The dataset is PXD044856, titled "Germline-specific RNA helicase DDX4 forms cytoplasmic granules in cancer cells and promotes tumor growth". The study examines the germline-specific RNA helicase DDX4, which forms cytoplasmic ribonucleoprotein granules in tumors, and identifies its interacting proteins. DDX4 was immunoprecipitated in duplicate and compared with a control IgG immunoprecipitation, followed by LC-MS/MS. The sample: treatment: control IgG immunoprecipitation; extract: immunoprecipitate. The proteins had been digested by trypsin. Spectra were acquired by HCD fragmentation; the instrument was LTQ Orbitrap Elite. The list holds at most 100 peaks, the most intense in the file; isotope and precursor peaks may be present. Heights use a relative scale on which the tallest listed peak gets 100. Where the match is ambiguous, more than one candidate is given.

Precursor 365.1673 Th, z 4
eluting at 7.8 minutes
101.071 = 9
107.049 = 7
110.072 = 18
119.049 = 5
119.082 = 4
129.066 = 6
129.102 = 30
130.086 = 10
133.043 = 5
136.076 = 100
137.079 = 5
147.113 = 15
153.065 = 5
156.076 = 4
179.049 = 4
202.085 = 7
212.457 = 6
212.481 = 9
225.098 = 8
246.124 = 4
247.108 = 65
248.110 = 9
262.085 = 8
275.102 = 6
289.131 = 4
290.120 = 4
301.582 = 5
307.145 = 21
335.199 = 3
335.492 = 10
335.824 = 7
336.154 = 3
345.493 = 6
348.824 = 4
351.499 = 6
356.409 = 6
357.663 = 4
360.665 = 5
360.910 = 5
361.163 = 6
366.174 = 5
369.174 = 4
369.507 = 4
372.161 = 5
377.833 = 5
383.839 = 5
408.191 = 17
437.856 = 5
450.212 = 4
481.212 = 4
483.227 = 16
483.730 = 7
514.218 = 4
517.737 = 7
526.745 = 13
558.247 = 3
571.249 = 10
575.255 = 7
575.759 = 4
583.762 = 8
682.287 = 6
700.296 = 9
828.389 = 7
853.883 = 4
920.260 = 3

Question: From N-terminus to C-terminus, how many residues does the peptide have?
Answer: Its length is 11 residues.

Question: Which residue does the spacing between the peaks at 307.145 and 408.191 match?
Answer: The separation is 101.046, consistent with threonine (T) at residue mass 101.048.

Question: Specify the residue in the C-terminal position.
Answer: Lysine (K)

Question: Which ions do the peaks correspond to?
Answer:
| m/z | ion |
|---|---|
| 147.113 | y1 |
| 307.145 | y2 |
| 408.191 | y3 |
| 571.249 | y4 |
| 700.296 | y5 |
| 828.389 | y6 |
| 483.227 | y7++ |
| 526.745 | y8++ |
| 351.499 | y8+++ |
| 583.762 | y9++ |
| 437.856 | b10+++ |
| 129.102 | y1-H2O |
| 130.086 | y1-NH3 |
| 289.131 | y2-H2O |
| 290.120 | y2-NH3 |
| 682.287 | y5-H2O |
| 517.737 | y8-H2O++ |
| 575.255 | y9-NH3++ |
| 275.102 | b2-NH3 |
| 101.071 | a1 |
| 360.665 | precursor-H2O++++ |
| 360.910 | precursor-NH3++++ |
| 225.098 | int(SH) |
| 262.085 | int(TC[+57.0215]) |
| 110.072 | imm. H |
| 133.043 | imm. C(cam) |
| 136.076 | imm. Y |
| 137.079 | imm. Y M+1 |
| 361.163 | precursor-NH3++++ M+1 |
| 483.730 | y7++ M+1 |
| 575.759 | y9-NH3++ M+1 |

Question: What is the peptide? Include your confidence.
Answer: QYNSHKEYTC[+57.0215]K [almost certain]

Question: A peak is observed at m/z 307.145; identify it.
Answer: The m/z 307.145 peak is y2, meaning the last 2 residues (CK), charge 1+.

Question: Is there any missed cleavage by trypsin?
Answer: 1 missed, following K6.